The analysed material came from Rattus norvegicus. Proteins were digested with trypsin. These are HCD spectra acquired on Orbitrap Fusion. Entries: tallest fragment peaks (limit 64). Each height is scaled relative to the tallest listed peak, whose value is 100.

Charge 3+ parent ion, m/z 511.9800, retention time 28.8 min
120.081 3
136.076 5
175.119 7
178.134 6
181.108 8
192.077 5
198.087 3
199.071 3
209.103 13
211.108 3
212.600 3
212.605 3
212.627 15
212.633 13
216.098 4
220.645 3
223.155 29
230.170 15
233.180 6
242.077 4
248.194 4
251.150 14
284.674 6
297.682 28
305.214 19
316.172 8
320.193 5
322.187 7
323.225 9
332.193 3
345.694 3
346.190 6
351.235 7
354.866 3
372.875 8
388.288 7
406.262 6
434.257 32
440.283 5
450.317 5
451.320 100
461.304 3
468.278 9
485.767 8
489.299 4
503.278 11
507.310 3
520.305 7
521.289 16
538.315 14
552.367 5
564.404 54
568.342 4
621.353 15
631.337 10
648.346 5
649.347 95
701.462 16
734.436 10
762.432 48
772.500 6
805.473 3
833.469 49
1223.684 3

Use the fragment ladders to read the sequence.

For the precursor at m/z 511.9800 in charge state 3+, the neutral mass is 1532.918 Da.

y ions, from the C-terminus, starting at water plus a proton (19.018):
y1 451.320: +432.302 = K(+304.21)
y2 564.404: +113.084 = L/I
y3 701.462: +137.058 = H
y4 772.500: +71.038 = A
MH+ exceeds the last y ion by 761.43, corresponding to residues left unassigned

Beginning at a proton (1.007), read the b ions from the N-terminus:
b1 434.257: +433.250 = E with the terminal +304.21
b2 521.289: +87.032 = S
b3 649.347: +128.058 = Q
b4 762.432: +113.085 = L/I
b5 833.469: +71.037 = A
Subtracting water and the last b ion from MH+: 682.45 = residues left unassigned

Sequence matched: (tmtpro)-ESQLAHIK(tmtpro) (theoretical mass 1532.917 Da). Caveat: nothing in these steps tells L from I.

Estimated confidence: firm, 99%
Peak labels:
181.108 → internal AH-CO
198.087 → internal SQ-H2O
209.103 → internal AH
216.098 → internal SQ
223.155 → internal HI-CO
251.150 → internal HI
305.214 → tag ion
322.187 → internal LAH
351.235 → y3(2+)
406.262 → a1
434.257 → b1
451.320 → y1
485.767 → b6(2+)
503.278 → b2-H2O
521.289 → b2
564.404 → y2
621.353 → a3
631.337 → b3-H2O
649.347 → b3
701.462 → y3
734.436 → a4
762.432 → b4
772.500 → y4
805.473 → a5
833.469 → b5